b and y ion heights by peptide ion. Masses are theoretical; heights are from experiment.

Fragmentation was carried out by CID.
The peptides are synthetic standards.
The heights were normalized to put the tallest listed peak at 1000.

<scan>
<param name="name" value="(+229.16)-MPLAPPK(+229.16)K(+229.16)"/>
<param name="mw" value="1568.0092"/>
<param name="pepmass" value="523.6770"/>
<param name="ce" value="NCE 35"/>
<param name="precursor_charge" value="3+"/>
<productMz>604.910 464.323 361.211 642.385 499.842 927.639 571.348 376.276 415.797 556.384 597.378 830.586 188.642</productMz>
<rel_int>1000 640 280 180 160 80 50 40 30 30 30 30 20</rel_int>
<assignment>"y7^2" "y4^2" "b1" "b4" "y5^2" "y4" "b3" "y1" "y3^2" "y6^2" "b7^2" "y3" "y1^2"</assignment>
</scan>

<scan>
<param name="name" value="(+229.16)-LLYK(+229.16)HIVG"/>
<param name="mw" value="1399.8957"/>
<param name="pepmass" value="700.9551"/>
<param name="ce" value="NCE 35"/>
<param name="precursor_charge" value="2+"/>
<productMz>613.905 557.363 663.439 1058.656 945.572 343.254 456.338 488.833 619.402 782.509 976.660 425.251 473.290 529.832</productMz>
<rel_int>1000 690 630 90 80 60 60 60 50 50 50 20 10 10</rel_int>
<assignment>"b6^2" "b5^2" "b7^2" "y7" "y6" "b1" "b2" "b4^2" "b3" "y5" "b4" "y4" "y6^2" "y7^2"</assignment>
</scan>

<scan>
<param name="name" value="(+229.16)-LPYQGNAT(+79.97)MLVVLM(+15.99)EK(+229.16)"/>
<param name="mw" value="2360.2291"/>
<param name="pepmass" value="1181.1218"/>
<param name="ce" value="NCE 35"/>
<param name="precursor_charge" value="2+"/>
<productMz>961.472 1207.699 864.506 765.438 963.575 1076.659 376.276 1009.998 1921.937 731.429 973.530 1497.737 343.254 505.318 603.370 652.354 1596.806 1398.669 902.493 1154.544 1856.925 788.450 1630.815 1709.890 1388.713 604.353 730.379 879.940 1285.585 1985.968 787.400 815.911 1459.750 1758.873 1573.793 694.860</productMz>
<rel_int>1000 728 614 500 471 471 357 357 343 328 286 286 271 214 214 214 214 200 186 171 157 129 114 114 100 86 86 71 71 71 57 57 57 57 43 29</rel_int>
<assignment>"y14^2" "y8" "y5" "y4" "y6" "y7" "y1" "y15^2" "y14" "b4" "b7" "b11" "b1" "y2" "b3" "y3" "b12" "b10" "b6" "b8" "b14" "b5" "y12" "b13" "y9" "y8^2" "y10^2" "y13^2" "b9" "b15" "y11^2" "y12^2" "y10" "y13" "y11" "y9^2"</assignment>
</scan>

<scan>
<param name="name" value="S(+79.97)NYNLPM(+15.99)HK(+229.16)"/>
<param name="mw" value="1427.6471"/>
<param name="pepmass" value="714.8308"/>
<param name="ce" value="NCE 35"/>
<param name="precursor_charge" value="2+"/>
<productMz>757.423 574.310 672.239 631.332 376.276 492.779 527.197 513.335 870.507 559.155 660.370 379.215 984.550 445.112 435.757 1053.386 769.292 916.327</productMz>
<rel_int>1000 580 410 360 260 240 180 170 170 130 100 90 90 60 50 40 10 10</rel_int>
<assignment>"y4" "y7^2" "b5" "y8^2" "y1" "y6^2" "b8^2" "y2" "y5" "b4" "y3" "y4^2" "y6" "b3" "y5^2" "b8" "b6" "b7"</assignment>
</scan>

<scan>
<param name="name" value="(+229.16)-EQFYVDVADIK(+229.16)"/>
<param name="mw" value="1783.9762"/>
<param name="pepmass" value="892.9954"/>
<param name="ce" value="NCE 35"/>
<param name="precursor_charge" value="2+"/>
<productMz>489.360 1296.631 1011.498 774.492 797.403 634.340 487.271 376.276 1151.651 988.588 1110.567 675.424 1298.719 604.387 1409.715 1181.604 359.213 896.472 1426.778 387.750 713.893 649.863 576.329</productMz>
<rel_int>1000 920 850 590 440 300 260 220 220 210 210 200 160 150 140 120 100 70 60 40 40 20 10</rel_int>
<assignment>"y2" "b9" "b6" "y5" "b4" "b3" "b2" "y1" "y8" "y7" "b7" "y4" "y9" "y3" "b10" "b8" "b1" "b5" "y10" "y5^2" "y10^2" "y9^2" "y8^2"</assignment>
</scan>

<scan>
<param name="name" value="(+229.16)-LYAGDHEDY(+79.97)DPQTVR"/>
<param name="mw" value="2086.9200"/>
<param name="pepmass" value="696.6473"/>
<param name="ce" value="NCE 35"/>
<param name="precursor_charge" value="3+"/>
<productMz>744.798 600.346 749.403 601.740 670.269 508.256 443.735 565.769 687.284 1073.430 958.403 886.462 857.353 634.376 375.235 506.318 577.355 715.373 343.254 727.783 756.294 793.324 957.411 274.187 503.294 873.344 1015.505 1488.588</productMz>
<rel_int>1000 710 230 200 170 150 130 120 110 90 70 60 50 40 30 30 30 30 20 20 20 20 20 10 10 10 10 10</rel_int>
<assignment>"b10^2" "y5" "b5" "y9^2" "y10^2" "b7^2" "b6^2" "b8^2" "b9^2" "y8" "y7" "b6" "b12^2" "b4" "y3" "b2" "b3" "y6" "b1" "y11^2" "y12^2" "b11^2" "b14^2" "y2" "y4" "y14^2" "b7" "b10"</assignment>
</scan>

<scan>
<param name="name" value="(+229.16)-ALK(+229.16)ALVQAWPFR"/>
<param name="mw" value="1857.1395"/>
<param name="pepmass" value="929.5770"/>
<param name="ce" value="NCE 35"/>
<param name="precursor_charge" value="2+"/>
<productMz>627.421 1439.914 1253.835 1087.605 591.902 842.586 771.549 1054.739 903.484 605.319 804.415 955.670 419.240 676.357 1182.797 1444.863 720.461 1557.947 779.477 1016.568 722.935 402.711 1684.035 768.987 414.291 527.873 301.207 544.306 322.187</productMz>
<rel_int>1000 951 878 805 756 732 683 585 537 512 512 512 463 415 415 415 390 390 366 366 293 268 268 195 146 146 122 49 24</rel_int>
<assignment>"b8^2" "b9" "b8" "y9" "b7^2" "b4" "b3" "b6" "y7" "y4" "y6" "b5" "y3" "y5" "b7" "y10" "b9^2" "y11" "y11^2" "y8" "y10^2" "y6^2" "b11" "b10^2" "b2" "b6^2" "b1" "y9^2" "y2"</assignment>
</scan>

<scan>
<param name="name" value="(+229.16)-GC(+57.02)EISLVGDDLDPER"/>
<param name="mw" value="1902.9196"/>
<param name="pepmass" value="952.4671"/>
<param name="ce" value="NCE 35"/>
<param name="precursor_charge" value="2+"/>
<productMz>401.214 1503.720 744.352 1160.582 629.325 1275.609 988.534 576.265 889.465 689.349 916.401 776.381 1215.585 1015.469 447.222 859.379 1045.555 1328.669 1388.693 516.241 1128.553 1729.815</productMz>
<rel_int>1000 300 230 200 190 180 170 140 120 110 90 80 60 50 20 20 20 20 20 10 10 10</rel_int>
<assignment>"y3" "b12" "y6" "b9" "y5" "b10" "b7" "b3" "b6" "b4" "y8" "b5" "y11" "y9" "b2" "y7" "b8" "y12" "b11" "y4" "y10" "b14"</assignment>
</scan>

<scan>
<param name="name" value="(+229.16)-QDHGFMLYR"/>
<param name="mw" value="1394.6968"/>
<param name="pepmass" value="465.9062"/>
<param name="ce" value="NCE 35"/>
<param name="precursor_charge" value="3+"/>
<productMz>291.657 334.172 305.661 407.706 582.307 786.397 473.256 393.702 451.266 729.375 610.315 611.300 529.768 175.119 338.182 519.745 358.229 365.191 667.336 814.405</productMz>
<rel_int>1000 720 710 580 530 530 480 410 370 290 150 140 130 90 90 50 40 40 40 10</rel_int>
<assignment>"y4^2" "b4^2" "b3^2" "b5^2" "y4" "y6" "b2" "y6^2" "y3" "y5" "b3" "b8^2" "b7^2" "y1" "y2" "y8^2" "b1" "y5^2" "b4" "b5"</assignment>
</scan>